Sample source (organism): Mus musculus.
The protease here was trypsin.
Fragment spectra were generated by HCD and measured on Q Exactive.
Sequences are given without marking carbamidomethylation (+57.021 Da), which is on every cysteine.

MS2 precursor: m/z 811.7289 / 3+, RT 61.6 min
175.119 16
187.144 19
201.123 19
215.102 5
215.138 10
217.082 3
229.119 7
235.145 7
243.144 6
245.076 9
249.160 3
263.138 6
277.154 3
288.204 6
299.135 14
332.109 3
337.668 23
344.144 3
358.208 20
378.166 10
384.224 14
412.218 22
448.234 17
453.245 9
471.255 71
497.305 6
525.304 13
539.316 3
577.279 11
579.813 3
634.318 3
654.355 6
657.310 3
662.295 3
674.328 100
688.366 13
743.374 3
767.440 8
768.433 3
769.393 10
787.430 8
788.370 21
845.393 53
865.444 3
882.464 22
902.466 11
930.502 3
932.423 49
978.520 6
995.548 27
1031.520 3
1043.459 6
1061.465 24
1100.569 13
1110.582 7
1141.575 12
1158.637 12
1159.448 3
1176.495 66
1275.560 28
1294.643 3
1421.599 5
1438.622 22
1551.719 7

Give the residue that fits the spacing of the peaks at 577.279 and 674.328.
The gap comes to 97.049. The residue that fits is proline (P), residue mass 97.053.

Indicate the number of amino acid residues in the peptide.
20 amino acid residues.

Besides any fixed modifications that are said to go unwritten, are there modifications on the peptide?
Yep: a diglycine remnant of ubiquitin on K3.

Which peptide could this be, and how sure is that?
  DLK[GG]PSNILYVDESGNPECLR - confident

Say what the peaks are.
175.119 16 y1
187.144 19 ?
201.123 19 a2
215.102 5 int. VD
215.138 10 ?
217.082 3 int. ES
229.119 7 b2
235.145 7 int. YV-CO
243.144 6 ?
245.076 9 int. DE
249.160 3 int. LY-CO
263.138 6 int. YV
277.154 3 int. LY
288.204 6 y2
299.135 14 int. PSN
332.109 3 int. DES
337.668 23 y5++
344.144 3 int. VDE
358.208 20 ?
378.166 10 int. YVD
384.224 14 ?
412.218 22 int. PSNI
448.234 17 y3
453.245 9 b3-H2O
471.255 71 b3
497.305 6 ?
525.304 13 int. PSNIL
539.316 3 ?
577.279 11 y4
579.813 3 b9++
634.318 3 ?
654.355 6 ?
657.310 3 y5-NH3
662.295 3 ?
674.328 100 y5
688.366 13 int. PSNILY
743.374 3 ?
767.440 8 ?
768.433 3 ?
769.393 10 b6
787.430 8 ?
788.370 21 y6
845.393 53 y7
865.444 3 b7-NH3
882.464 22 b7
902.466 11 ?
930.502 3 ?
932.423 49 y8
978.520 6 b8-NH3
995.548 27 b8
1031.520 3 ?
1043.459 6 y9-H2O
1061.465 24 y9
1100.569 13 ?
1110.582 7 ?
1141.575 12 b9-NH3
1158.637 12 ?
1159.448 3 ?
1176.495 66 y10
1275.560 28 y11
1294.643 3 ?
1421.599 5 y12-NH3
1438.622 22 y12
1551.719 7 y13

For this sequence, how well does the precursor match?
Calculated m/z: 811.7287; error: +0.3 ppm.